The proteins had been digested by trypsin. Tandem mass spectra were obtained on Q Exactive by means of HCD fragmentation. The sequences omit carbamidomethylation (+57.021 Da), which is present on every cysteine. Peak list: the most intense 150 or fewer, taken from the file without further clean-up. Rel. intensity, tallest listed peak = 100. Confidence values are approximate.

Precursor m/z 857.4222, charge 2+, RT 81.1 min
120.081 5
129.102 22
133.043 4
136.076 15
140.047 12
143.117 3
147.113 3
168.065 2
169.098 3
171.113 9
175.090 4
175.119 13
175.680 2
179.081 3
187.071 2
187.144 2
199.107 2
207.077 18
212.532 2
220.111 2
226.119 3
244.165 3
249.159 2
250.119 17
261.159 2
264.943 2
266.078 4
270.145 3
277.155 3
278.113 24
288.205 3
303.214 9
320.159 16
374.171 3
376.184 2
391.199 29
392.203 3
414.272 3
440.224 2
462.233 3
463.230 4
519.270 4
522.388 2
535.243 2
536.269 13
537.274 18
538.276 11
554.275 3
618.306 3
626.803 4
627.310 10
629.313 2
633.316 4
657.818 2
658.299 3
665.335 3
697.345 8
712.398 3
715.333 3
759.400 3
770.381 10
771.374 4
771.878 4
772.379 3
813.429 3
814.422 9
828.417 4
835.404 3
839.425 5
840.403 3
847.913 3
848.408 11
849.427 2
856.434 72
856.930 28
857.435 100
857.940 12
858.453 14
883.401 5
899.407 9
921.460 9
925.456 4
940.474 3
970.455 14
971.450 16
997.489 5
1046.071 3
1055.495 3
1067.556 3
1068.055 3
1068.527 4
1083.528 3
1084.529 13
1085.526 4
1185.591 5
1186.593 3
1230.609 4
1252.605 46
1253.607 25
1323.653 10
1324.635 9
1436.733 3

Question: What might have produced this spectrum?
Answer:
1) NYLAPASGFQSQQFR	99%

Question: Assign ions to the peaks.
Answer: 120.08 imm(F) | 136.08 imm(Y) | 175.12 y1 | 250.12 a2 | 278.11 b2 | 374.17 b3-NH3 | 391.20 b3 | 392.20 b3 iso1 | 462.23 b4 | 618.31 y11-NH3 2+ | 626.80 y11 2+ | 665.34 y5 | 848.41 p-H2O 2+ | 921.46 b9 | 940.47 y7 | 997.49 y8 | 1084.53 y9 | 1085.53 y9 iso1 | 1252.61 y11 | 1253.61 y11 iso1 | 1323.65 y12 | 1436.73 y13

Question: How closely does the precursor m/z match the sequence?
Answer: The calculated value is m/z 857.4208, and the resulting error is +1.6 ppm.

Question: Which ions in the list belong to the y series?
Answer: y1, y5, y7, y8, y9, y11, y12 and y13.

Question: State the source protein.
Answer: tryptophan 2,3-dioxygenase (NEMVEDRAFT_v1g157887, A7RFF0), residues 130 to 144.